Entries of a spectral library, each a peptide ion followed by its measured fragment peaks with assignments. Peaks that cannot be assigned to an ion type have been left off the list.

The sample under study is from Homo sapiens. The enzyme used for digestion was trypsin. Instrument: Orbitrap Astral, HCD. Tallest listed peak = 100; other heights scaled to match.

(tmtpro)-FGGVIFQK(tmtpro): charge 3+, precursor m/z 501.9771
120.080 100 imm(F)
276.134 15 internal FQ
281.680 8 y2-17(2+)
290.192 8 y2(2+)
305.213 12 cleaved tag
355.211 7 y3-17(2+)
363.728 12 y3(2+)
424.285 4 a1
451.318 53 y1
452.286 18 b1
509.304 2 b2
538.337 2 a3
562.348 26 y2-17
566.323 49 b3
579.378 28 y2
637.396 16 a4
665.390 83 b4
726.442 16 y3
750.480 4 a5
778.473 44 b5
925.557 3 b6
Reliability: very strong, 99%

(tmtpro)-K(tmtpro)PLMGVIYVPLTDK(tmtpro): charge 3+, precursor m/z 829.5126
136.076 12 imm(Y)
183.148 17 internal PL-28
211.143 18 internal PL
305.213 6 cleaved tag
369.261 13 b1(2+)
439.272 8 y5(2+)
451.319 49 y1
474.333 6 b3(2+)
539.848 19 b4(2+)
566.347 26 y2
568.362 73 b5(2+)
617.895 100 b6(2+)
667.397 43 y3
674.434 95 b7(2+)
737.515 45 b1
755.966 55 b8(2+)
780.483 6 y4
796.502 8 b9-18(2+)
805.503 8 b9(2+)
877.533 69 y5
976.600 9 y6
1139.657 18 y7
1234.804 12 b6
Reliability: very strong, 99%